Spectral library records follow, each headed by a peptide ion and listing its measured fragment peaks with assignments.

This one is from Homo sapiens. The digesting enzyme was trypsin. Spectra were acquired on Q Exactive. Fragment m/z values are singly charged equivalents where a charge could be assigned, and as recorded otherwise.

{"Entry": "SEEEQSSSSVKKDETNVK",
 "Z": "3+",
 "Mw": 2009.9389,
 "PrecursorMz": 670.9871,
 "mz": [101.071, 102.055, 126.055, 129.066, 129.103, 130.086, 147.076, 147.113, 154.050, 171.077, 189.087, 199.072, 213.087, 217.082, 231.098, 240.098, 241.082, 246.181, 259.092, 346.124, 369.142, 461.272, 475.169, 481.267, 528.893, 540.426, 543.205, 548.519, 558.242, 582.685, 587.622, 590.313, 597.674, 600.325, 601.587, 604.548, 611.579, 613.531, 625.081, 626.636, 661.356, 704.868, 748.344, 815.421, 824.419, 833.430, 888.943, 897.458, 898.933, 961.530, 988.467, 1167.746, 1194.053, 1234.654, 1340.612, 1342.594, 1390.693, 1409.716, 1519.765, 1536.783, 1648.808, 1666.838, 1777.850, 1794.871],
 "intensity": [7, 14, 18, 8, 43, 11, 7, 13, 31, 25, 100, 8, 6, 88, 6, 7, 23, 7, 13, 9, 10, 7, 6, 5, 6, 7, 6, 11, 8, 9, 8, 7, 7, 7, 7, 10, 7, 7, 10, 10, 11, 27, 7, 6, 8, 24, 10, 6, 9, 8, 5, 6, 9, 11, 19, 18, 7, 33, 42, 22, 15, 17, 18, 40],
 "assignment": ["imm. Q", "imm. E", "", "", "y1-H2O", "y1-NH3", "", "y1", "", "", "a2", "b2-H2O", "internal ET-H2O", "b2", "internal ET", "", "internal EE-H2O", "y2", "internal EE", "b3", "", "y4", "b4", "y8++", "", "", "", "", "", "", "", "y5", "", "", "", "", "", "", "", "", "y12++", "y13++", "", "y7-H2O", "y15-H2O++", "y7", "y16-H2O++", "", "", "y8", "", "", "", "y11", "", "", "", "", "y14-NH3", "y14", "y15-NH3", "", "y16-NH3", "y16"]}
Certainty: firm